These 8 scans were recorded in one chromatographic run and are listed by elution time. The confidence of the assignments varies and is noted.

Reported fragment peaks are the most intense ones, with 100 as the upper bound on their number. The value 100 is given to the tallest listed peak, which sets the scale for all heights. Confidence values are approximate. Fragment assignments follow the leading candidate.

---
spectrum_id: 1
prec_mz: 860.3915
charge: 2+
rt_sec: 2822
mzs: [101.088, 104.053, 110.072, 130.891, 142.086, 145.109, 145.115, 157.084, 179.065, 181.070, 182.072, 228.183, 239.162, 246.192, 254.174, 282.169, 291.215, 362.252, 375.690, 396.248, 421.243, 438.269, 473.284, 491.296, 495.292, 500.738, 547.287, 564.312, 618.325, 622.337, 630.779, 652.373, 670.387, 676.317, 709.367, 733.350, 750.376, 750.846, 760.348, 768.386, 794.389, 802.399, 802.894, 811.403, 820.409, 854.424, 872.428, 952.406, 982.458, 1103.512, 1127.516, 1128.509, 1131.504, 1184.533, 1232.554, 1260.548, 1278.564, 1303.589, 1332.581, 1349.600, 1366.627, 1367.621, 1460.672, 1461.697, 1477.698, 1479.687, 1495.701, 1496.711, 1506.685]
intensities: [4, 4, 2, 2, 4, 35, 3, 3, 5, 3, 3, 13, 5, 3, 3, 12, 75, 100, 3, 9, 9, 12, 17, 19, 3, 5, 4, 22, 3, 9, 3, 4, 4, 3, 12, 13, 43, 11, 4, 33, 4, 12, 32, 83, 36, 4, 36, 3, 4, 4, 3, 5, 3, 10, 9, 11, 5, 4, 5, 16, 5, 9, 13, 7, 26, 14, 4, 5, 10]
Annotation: 362.25 -> y2, 811.40 -> precursor-98^2+, 291.22 -> y1, 750.38 -> b6-98, 872.43 -> y6, 145.11 -> cleaved tag, 564.31 -> b4-98, 491.30 -> y3, 473.28 -> y3-18, 438.27 -> b2, 709.37 -> y5, 282.17 -> b1, 1260.55 -> b10-98, 1184.53 -> y10-98, 622.34 -> y4, 421.24 -> b2-17, 500.74 -> b8-98^2+, 104.05 -> M immonium, 854.42 -> y6-18, 1127.52 -> y9-98, 375.69 -> b6-98^2+, 1131.50 -> b9-98, 495.29 -> b3, 630.78 -> b10-98^2+, 254.17 -> a1, 110.07 -> H immonium
Assignment: [iTRAQ4plex]-HRGS[Phospho]ADYSMEAK[iTRAQ4plex]
How sure: very high
Taxon: Mus musculus

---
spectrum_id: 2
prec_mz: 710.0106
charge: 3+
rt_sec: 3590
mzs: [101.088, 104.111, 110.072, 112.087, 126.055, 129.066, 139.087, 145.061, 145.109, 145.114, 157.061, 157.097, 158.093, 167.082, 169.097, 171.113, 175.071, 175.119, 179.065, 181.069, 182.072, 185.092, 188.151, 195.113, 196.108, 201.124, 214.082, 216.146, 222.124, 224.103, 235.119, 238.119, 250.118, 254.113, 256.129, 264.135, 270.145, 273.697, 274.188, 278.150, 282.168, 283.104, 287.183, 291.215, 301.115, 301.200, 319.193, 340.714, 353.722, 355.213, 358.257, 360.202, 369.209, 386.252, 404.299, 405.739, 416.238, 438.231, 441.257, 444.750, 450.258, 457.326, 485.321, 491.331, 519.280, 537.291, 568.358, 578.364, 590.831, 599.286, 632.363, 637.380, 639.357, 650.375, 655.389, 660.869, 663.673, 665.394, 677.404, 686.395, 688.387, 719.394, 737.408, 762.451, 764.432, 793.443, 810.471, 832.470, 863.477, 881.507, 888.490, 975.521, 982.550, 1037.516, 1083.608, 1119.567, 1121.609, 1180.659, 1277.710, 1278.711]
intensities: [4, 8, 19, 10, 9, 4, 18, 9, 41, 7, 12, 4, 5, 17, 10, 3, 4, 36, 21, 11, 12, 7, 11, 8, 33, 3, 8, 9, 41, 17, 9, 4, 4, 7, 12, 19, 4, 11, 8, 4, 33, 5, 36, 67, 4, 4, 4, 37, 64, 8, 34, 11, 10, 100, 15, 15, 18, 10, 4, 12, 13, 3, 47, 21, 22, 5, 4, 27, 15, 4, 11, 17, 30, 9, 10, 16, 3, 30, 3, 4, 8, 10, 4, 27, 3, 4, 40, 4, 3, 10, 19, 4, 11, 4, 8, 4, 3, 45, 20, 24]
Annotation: 291.22 -> y1, 145.11 -> cleaved tag, 282.17 -> b1, 665.39 -> y5, 762.45 -> y6, 578.36 -> y4, 519.28 -> b4-18, 491.33 -> y3, 888.49 -> y8-98, 110.07 -> H immonium, 416.24 -> y7-98^2+, 404.30 -> y2, 450.26 -> b3, 444.75 -> y8-98^2+, 256.13 -> internal PAS, 360.20 -> b6-18^2+, 632.36 -> b5-18, 369.21 -> b6^2+, 719.39 -> b6-18, 650.38 -> b5, 274.19 -> y1-17, 537.29 -> b4, 238.12 -> internal PAS-18, 737.41 -> b6, 975.52 -> y9-98, 1037.52 -> b10-18
Assignment: [iTRAQ4plex]-HPASLSSSGSSGS[Phospho]PSSSIK[iTRAQ4plex]
How sure: high
Taxon: Mus musculus

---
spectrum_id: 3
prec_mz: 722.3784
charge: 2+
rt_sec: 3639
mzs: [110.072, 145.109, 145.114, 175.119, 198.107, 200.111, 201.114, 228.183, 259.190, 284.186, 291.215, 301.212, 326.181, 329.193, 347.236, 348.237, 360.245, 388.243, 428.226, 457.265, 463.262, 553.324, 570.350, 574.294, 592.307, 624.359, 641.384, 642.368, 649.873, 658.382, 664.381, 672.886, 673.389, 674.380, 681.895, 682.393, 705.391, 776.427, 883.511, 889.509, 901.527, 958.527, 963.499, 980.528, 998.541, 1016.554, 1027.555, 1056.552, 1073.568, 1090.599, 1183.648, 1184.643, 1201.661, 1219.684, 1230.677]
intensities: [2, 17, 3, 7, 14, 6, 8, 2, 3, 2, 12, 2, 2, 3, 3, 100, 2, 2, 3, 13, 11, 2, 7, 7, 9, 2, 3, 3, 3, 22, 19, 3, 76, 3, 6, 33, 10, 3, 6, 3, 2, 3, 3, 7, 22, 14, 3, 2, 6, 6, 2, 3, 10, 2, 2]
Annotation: 348.24 -> y2, 673.39 -> precursor-98^2+, 998.54 -> b8-98, 145.11 -> cleaved tag, 457.27 -> b3-98, 291.22 -> y1, 463.26 -> y3, 705.39 -> y5, 592.31 -> y4, 570.35 -> b4-98, 574.29 -> y4-18, 883.51 -> b7-98, 776.43 -> y6, 641.38 -> b5-98, 958.53 -> y8-98, 889.51 -> y7, 388.24 -> b2, 301.21 -> b1, 360.25 -> a2
Assignment: [iTRAQ4plex]-RSS[Phospho]LAIEDGK[iTRAQ4plex]
How sure: very high
Taxon: Mus musculus

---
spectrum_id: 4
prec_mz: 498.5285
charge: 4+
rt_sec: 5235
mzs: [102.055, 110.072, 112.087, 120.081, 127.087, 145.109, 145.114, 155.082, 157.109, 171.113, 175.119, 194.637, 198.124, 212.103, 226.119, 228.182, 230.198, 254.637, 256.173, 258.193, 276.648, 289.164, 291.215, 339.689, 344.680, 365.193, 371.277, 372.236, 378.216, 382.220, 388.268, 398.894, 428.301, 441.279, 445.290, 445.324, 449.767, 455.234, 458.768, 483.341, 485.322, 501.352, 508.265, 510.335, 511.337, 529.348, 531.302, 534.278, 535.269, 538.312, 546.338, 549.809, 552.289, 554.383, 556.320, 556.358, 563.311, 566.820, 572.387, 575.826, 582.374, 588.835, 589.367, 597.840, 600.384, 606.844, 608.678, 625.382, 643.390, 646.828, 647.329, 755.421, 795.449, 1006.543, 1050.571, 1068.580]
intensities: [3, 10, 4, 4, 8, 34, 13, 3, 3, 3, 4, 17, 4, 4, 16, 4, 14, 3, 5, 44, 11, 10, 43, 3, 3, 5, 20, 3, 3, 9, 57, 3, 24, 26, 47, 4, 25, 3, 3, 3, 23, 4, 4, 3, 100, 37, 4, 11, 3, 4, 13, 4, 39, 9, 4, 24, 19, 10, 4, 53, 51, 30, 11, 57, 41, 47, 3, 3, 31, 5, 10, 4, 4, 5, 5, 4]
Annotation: 511.34 -> b4-18, 597.84 -> y10-98^2+, 388.27 -> y2, 582.37 -> b5-18, 445.29 -> y3, 258.19 -> b1, 291.22 -> y1, 600.38 -> b5, 529.35 -> b4, 145.11 -> cleaved tag, 643.39 -> y5, 428.30 -> b3, 371.28 -> b2, 194.64 -> y2^2+, 226.12 -> internal PQ, 230.20 -> a1, 546.34 -> y4, 534.28 -> y8^2+, 382.22 -> internal PQR, 127.09 -> internal GP-28, 646.83 -> y10^2+, 112.09 -> R-17 immonium, 572.39 -> a5, 198.12 -> internal PQ-28, 501.35 -> a4, 625.38 -> y5-18, 171.11 -> internal IG, 155.08 -> internal GP
Assignment: [iTRAQ4plex]-LIGTAVPQRTS[Phospho]PTGPK[iTRAQ4plex]
How sure: high
Alternative assignments: [iTRAQ4plex]-LIGTAVPQRT[Phospho]SPTGPK[iTRAQ4plex] (very low)
Same sequence; the site is what is uncertain.
Taxon: Mus musculus

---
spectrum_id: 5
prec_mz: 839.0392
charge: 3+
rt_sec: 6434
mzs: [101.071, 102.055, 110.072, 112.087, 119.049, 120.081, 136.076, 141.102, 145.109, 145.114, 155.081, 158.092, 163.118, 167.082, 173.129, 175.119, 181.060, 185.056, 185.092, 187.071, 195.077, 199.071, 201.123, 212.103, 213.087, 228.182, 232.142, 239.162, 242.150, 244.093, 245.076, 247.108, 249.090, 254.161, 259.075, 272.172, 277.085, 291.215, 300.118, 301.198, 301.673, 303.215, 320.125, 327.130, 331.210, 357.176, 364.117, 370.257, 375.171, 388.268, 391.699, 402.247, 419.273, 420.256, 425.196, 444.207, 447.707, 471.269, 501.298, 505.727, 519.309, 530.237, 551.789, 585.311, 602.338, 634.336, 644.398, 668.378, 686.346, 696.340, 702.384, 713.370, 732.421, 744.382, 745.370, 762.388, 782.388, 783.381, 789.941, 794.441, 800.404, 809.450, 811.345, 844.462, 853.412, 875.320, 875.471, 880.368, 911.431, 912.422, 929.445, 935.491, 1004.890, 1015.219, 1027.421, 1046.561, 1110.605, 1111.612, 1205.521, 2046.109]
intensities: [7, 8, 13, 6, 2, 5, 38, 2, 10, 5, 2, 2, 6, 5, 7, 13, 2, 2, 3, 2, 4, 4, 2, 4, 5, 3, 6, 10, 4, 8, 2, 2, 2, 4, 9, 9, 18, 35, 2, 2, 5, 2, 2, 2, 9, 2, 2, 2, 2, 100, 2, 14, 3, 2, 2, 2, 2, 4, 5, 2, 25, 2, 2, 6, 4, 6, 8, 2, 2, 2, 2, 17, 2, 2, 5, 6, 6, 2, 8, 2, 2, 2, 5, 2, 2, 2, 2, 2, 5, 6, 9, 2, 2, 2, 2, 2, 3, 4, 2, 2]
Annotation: 388.27 -> y2, 136.08 -> Y immonium, 291.22 -> y1, 519.31 -> y3, 277.09 -> internal EM[Oxidation], 713.37 -> b6-98, 402.25 -> b3, 145.11 -> cleaved tag, 929.45 -> b8-98, 331.21 -> b2, 259.08 -> internal EM[Oxidation]-18, 244.09 -> internal QD, 102.06 -> E immonium, 101.07 -> Q immonium, 173.13 -> internal SL-28, 634.34 -> y4, 232.14 -> b1, 762.39 -> y5, 585.31 -> b5-98, 745.37 -> y5-17, 501.30 -> y3-18, 811.35 -> b6, 242.15 -> internal LQ, 471.27 -> b4-98, 201.12 -> internal SL, 357.18 -> internal LQD, 1027.42 -> b8, 444.21 -> internal SLQD, 744.38 -> y5-18, 364.12 -> internal SEM[Oxidation], 875.47 -> y6, 880.37 -> b7-18, 800.40 -> b7-98, 370.26 -> y2-18, 249.09 -> internal EM[Oxidation]-28, 1205.52 -> b10-98, 303.22 -> a2
Assignment: [iTRAQ4plex]-SVAS[Phospho]NQSEM[Oxidation]EYSSLQDMPK[iTRAQ4plex]
How sure: very high
Taxon: Mus musculus

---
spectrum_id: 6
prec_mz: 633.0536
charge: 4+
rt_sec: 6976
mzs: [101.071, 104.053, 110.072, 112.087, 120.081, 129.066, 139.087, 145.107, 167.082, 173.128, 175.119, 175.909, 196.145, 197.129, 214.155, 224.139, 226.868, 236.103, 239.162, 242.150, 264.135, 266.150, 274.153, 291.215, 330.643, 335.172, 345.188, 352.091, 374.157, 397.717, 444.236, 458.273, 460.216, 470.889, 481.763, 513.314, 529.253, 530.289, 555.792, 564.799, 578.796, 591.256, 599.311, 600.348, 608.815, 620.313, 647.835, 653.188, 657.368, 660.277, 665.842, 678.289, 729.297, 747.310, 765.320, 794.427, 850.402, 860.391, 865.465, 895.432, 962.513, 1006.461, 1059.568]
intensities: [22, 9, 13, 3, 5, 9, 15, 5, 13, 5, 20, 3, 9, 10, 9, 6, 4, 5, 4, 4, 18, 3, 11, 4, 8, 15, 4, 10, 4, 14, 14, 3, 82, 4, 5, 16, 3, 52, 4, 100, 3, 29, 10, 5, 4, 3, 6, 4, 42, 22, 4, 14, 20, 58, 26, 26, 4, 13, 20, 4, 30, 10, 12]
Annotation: 564.80 -> y11-98^2+, 460.22 -> b3, 747.31 -> b6-18, 530.29 -> y10^2+, 657.37 -> y6, 962.51 -> y9, 591.26 -> b4, 794.43 -> y7, 765.32 -> b6, 660.28 -> b5-18, 101.07 -> Q immonium, 175.12 -> y1, 865.47 -> y8, 513.31 -> y4, 678.29 -> b5, 397.72 -> y7^2+, 110.07 -> H immonium, 860.39 -> b7-18, 1059.57 -> y10, 274.15 -> b1, 352.09 -> internal PSS[Phospho], 1006.46 -> b8, 104.05 -> M immonium, 214.16 -> internal IQ-28, 481.76 -> y9^2+, 600.35 -> y5, 242.15 -> internal IQ, 345.19 -> b2, 470.89 -> y13^3+, 112.09 -> R-17 immonium, 266.15 -> internal PPA
Assignment: [iTRAQ4plex]-EADMSSIQIPSS[Phospho]PPAHGSPQLR
How sure: high
Taxon: Mus musculus

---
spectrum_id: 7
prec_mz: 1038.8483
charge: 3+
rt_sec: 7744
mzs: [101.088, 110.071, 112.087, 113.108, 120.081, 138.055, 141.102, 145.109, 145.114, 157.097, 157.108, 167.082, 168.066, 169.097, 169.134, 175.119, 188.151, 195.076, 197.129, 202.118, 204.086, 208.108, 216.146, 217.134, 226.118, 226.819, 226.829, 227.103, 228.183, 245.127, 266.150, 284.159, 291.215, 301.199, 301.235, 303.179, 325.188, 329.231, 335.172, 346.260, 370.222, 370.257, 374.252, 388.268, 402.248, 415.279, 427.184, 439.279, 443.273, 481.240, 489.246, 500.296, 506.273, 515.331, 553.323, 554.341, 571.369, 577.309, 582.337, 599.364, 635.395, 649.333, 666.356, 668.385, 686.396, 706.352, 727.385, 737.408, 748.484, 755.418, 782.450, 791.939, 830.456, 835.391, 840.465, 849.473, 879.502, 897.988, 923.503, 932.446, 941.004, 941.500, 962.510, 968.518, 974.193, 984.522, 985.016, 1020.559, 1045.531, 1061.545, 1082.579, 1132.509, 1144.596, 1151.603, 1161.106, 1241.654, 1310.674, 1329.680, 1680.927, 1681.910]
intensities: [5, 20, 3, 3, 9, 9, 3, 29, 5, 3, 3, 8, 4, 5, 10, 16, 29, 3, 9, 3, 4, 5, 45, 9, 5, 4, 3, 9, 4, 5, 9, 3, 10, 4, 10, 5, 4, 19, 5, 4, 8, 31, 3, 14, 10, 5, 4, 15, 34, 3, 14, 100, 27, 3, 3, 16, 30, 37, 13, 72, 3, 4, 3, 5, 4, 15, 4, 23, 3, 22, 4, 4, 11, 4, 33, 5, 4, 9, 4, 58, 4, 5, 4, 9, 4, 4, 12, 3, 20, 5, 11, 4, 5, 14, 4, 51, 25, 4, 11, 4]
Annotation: 500.30 -> b4, 599.36 -> b5, 932.45 -> y8, 1241.65 -> y11, 216.15 -> b1, 577.31 -> y5, 443.27 -> b3, 840.47 -> y14-98^2+, 370.26 -> internal PK[iTRAQ4plex], 571.37 -> a5, 145.11 -> cleaved tag, 188.15 -> a1, 506.27 -> y4, 1310.67 -> y12-98, 755.42 -> b7-98, 1045.53 -> y9, 329.23 -> b2, 175.12 -> y1, 706.35 -> y6, 489.25 -> y4-17, 582.34 -> b5-17, 1082.58 -> y19-98^2+, 301.24 -> a2, 169.13 -> internal PV-28, 227.10 -> internal PE, 197.13 -> internal PV, 266.15 -> internal PVS-18, 120.08 -> F immonium, 245.13 -> y2-17, 415.28 -> a3, 668.39 -> b6-18, 1144.60 -> y10, 169.10 -> internal AP, 941.50 -> y16-98^2+ isotope, 686.40 -> b6, 835.39 -> y7, 984.52 -> y17-98^2+, 427.18 -> internal PEEA, 791.94 -> y13-98^2+, 941.00 -> y16-98^2+, 284.16 -> internal PVS, 112.09 -> R-17 immonium, 141.10 -> internal AP-28, 157.10 -> internal GV, 157.11 -> y1-18
Assignment: [iTRAQ4plex]-ALNGVSS[Phospho]PVSSNPK[iTRAQ4plex]S[Phospho]PVLPEEAPFSR
How sure: very high
Taxon: Mus musculus

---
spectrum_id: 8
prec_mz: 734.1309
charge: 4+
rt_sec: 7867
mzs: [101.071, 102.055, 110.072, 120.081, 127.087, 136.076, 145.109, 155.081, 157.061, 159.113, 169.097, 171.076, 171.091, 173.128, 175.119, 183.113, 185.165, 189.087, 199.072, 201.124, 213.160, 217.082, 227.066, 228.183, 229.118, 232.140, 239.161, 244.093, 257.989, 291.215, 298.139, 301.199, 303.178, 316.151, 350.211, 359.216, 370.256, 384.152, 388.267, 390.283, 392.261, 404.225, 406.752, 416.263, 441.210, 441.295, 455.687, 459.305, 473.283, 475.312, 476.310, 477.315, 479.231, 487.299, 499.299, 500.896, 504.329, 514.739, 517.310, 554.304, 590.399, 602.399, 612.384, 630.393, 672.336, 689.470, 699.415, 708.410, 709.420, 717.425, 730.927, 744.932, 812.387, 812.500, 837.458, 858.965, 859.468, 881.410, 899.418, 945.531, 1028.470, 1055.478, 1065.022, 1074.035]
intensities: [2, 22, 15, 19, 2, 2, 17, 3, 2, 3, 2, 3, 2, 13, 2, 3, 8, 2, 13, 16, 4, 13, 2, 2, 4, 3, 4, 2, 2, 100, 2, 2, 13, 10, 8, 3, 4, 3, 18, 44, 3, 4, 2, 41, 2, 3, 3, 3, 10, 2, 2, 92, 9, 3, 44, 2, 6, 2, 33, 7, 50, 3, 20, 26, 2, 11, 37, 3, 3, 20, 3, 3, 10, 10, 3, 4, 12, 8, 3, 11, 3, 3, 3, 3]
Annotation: 291.22 -> y1, 477.32 -> y3, 590.40 -> y4, 499.30 -> b4-18, 390.28 -> y2, 416.26 -> b3, 699.42 -> b6-18, 517.31 -> b4, 630.39 -> b5, 102.06 -> E immonium, 717.43 -> b6, 612.38 -> b5-18, 388.27 -> a3, 145.11 -> cleaved tag, 201.12 -> internal LS, 303.18 -> b2, 173.13 -> internal LS-28, 689.47 -> y5, 945.53 -> b8, 812.50 -> b7-18, 316.15 -> internal SLD, 185.17 -> internal VI-28, 229.12 -> internal LD, 213.16 -> internal VI, 858.97 -> y13-98^2+, 370.26 -> internal PK[iTRAQ4plex], 239.16 -> y3^2+, 183.11 -> internal LS-18, 1074.04 -> b18-98^2+, 459.31 -> y3-18, 602.40 -> a5, 232.14 -> b1, 744.93 -> b12^2+, 298.14 -> internal SLD-18
Assignment: [iTRAQ4plex]-SALTLSLDSSPK[iTRAQ4plex]SDEES[Phospho]EVISVK[iTRAQ4plex]
How sure: low
Alternative assignments: [iTRAQ4plex]-SALTLSLDSSPK[iTRAQ4plex]S[Phospho]DEESEVISVK[iTRAQ4plex] (very low); [iTRAQ4plex]-SALTLSLDSS[Phospho]PK[iTRAQ4plex]SDEESEVISVK[iTRAQ4plex] (very low)
Same sequence; the site is what is uncertain.
Taxon: Mus musculus

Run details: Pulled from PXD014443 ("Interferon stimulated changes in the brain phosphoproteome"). Sample: Mus musculus. Sample details: material: primary astrocytes; extract: singly phosphorylated peptides; fraction: 2. Protease: trypsin. Spectrometer: Q Exactive.